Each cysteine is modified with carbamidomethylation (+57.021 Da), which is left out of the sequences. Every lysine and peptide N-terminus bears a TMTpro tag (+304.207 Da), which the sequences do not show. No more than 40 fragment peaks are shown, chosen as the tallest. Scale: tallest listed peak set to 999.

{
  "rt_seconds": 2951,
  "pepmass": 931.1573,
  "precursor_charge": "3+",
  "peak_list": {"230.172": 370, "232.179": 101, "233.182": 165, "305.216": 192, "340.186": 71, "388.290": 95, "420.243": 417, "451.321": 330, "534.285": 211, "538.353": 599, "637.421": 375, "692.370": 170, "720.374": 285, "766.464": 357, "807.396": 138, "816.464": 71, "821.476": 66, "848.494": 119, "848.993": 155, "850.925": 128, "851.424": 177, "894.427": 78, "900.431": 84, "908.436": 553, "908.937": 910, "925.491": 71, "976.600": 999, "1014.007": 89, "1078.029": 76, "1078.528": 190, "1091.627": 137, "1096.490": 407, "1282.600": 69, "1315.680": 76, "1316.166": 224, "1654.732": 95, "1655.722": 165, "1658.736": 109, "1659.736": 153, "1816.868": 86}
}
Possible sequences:
1) DNWSSSDGKDDPIEVSK	firm, 99%
Mods: only the fixed ones
Elemental formula: C102[13C]21H194N24[15N]6O42
Calculated mass: 2790.4494 Da
Bond coverage: 11 of 16
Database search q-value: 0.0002
Precursor neutral mass: 2790.450 Da
Marked peaks: 976.600 is y6 | 908.937 is b11^2 isotope | 538.353 is y2 | 908.436 is b11^2 | 420.243 is b1 | 1096.490 is b7 | 637.421 is y3 | 766.464 is y4 | 451.321 is y1 | 534.285 is b2 | 305.216 is intact tag | 1078.528 is b14^2 isotope | 851.424 is b10^2 isotope | 692.370 is a3 | 848.993 is y10^2 isotope | 807.396 is b4 | 1091.627 is y7 | 850.925 is b10^2 | 848.494 is y10^2 | 894.427 is b5 | 1078.029 is b14^2 | 340.186 is internal PIE | 925.491 is precursor-NH3^3

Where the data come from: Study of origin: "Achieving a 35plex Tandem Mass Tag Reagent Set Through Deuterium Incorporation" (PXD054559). Source species: Homo sapiens. Recorded for this sample: material: cells. Enzyme used for proteolysis: trypsin. The method of fragmentation was HCD.